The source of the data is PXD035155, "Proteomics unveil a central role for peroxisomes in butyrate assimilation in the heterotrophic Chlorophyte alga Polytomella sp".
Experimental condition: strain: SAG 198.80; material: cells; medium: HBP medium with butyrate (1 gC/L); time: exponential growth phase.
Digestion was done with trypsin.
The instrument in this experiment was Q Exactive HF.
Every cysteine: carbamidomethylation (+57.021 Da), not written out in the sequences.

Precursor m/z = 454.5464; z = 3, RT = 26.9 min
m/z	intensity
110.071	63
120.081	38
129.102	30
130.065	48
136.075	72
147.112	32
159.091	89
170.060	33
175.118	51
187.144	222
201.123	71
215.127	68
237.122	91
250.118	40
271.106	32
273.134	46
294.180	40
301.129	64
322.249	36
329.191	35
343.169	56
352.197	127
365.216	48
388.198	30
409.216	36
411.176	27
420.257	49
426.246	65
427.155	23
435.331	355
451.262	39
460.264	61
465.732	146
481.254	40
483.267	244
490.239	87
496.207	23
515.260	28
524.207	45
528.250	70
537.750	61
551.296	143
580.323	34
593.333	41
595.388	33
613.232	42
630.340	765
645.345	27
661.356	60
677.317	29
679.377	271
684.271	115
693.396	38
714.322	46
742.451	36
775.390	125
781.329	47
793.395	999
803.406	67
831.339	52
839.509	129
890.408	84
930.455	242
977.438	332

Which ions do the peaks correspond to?
y8 (977.438) | y4 (551.296) | y6 (775.390) | immonium W (159.091) | y7 (890.408) | immonium H (110.071) | y9^2 (537.750) | y3 (365.216) | y2 (294.180) | immonium F (120.081) | y1 (147.112) | y6^2 (388.198) | y1-H2O (129.102)

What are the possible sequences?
{"WTPSDSHWAFK": "99%"}